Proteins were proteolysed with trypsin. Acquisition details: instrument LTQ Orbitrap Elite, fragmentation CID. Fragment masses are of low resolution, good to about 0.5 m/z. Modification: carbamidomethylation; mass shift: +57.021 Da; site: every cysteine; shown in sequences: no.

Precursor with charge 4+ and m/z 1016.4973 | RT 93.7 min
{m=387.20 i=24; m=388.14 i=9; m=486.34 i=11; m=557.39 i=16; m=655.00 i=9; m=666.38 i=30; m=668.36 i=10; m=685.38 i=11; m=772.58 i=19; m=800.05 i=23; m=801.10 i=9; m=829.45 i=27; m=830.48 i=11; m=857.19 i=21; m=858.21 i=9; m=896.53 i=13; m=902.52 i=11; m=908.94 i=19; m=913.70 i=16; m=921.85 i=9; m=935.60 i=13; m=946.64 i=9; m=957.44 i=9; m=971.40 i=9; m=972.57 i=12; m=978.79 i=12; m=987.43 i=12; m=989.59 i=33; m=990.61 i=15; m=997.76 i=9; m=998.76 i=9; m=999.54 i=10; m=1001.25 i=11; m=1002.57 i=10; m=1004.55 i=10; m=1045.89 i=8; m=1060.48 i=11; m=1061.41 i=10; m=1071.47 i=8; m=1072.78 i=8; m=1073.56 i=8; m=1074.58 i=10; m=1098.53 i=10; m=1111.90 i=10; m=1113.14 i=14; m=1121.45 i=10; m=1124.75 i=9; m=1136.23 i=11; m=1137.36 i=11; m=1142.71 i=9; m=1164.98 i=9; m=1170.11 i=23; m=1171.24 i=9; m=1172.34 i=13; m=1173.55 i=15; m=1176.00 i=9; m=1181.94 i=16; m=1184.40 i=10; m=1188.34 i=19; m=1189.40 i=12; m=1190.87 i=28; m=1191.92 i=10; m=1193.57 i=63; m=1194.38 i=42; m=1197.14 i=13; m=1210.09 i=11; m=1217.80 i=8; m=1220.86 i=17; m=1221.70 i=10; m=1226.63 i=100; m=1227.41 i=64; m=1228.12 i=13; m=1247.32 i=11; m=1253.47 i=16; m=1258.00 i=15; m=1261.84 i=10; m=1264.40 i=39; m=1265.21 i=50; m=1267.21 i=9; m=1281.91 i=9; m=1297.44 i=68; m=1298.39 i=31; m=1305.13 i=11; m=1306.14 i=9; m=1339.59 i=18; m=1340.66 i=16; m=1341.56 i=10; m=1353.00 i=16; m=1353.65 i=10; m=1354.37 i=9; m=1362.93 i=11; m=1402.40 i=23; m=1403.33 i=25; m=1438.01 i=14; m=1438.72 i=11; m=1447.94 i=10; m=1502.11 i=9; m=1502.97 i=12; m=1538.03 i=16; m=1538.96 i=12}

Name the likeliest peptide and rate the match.
TEFLFMDRDALPTEEEQFAAYKAVAEACGSQAVIVR
Est. probability: 99%

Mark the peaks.
ion	m/z
y3	387.20
y3 M+1	388.14
y4	486.34
y5	557.39
y6	685.38
y7	772.58
y8	829.45
y8 M+1	830.48
y9	989.59
y9 M+1	990.61
y10	1060.48
b19++	1136.23
b32+++	1193.57
b10	1226.63
b35+++	1297.44
b11	1339.59
b11 M+1	1340.66
y25++	1362.93
b24++	1402.40
b25++	1438.01
b27++	1538.03

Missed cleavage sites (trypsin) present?
2, C-terminal to R8 and K22.

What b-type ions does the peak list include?
b10, b11, b19, b24, b25, b27, b32 and b35.